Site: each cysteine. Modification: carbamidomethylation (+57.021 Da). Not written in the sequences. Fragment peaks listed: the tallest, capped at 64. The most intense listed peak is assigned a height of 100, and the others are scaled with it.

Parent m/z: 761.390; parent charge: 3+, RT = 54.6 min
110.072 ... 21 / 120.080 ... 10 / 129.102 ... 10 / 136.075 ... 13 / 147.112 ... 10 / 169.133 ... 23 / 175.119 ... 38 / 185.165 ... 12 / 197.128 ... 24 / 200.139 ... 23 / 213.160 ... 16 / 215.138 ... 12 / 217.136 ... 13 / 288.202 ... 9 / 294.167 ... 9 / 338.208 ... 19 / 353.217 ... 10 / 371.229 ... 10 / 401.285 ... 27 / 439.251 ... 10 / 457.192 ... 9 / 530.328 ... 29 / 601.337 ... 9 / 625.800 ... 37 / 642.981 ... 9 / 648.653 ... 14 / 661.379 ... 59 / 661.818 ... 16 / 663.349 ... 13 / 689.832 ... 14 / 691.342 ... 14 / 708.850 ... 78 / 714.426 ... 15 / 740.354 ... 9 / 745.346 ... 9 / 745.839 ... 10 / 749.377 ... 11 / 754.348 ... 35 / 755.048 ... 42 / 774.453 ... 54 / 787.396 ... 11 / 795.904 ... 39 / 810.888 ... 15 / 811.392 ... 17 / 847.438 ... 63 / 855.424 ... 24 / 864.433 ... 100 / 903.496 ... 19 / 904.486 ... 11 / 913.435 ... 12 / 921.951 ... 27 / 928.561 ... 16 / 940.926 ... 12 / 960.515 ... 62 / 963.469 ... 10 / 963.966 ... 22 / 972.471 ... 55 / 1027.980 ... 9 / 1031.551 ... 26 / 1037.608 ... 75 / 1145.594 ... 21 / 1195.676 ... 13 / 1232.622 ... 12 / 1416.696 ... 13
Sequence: QIITDHRWSNAGELMELIR 0.90
Chemical formula: C99H160N30O30S; Matched intensity: 29%; Bonds covered: 10 of 18; Protein match: Translation initiation factor eIF2B subunit beta (EIF2B2, P49770); Species: Homo sapiens; Measured neutral mass: 2281.148 Da
Fragment ions: 175.119 y1, 288.202 y2, 401.285 y3, 530.328 y4, 774.453 y6, 903.496 y7, 960.515 y8, 1031.551 y9, 1145.594 y10, 1232.622 y11, 338.208 b3-NH3, 439.251 b4-NH3, 691.342 b6-NH3, 847.438 b7-NH3, 110.072 immonium H

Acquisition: The sample derives from Homo sapiens. Proteolysis was carried out with trypsin. Fragmentation type: HCD.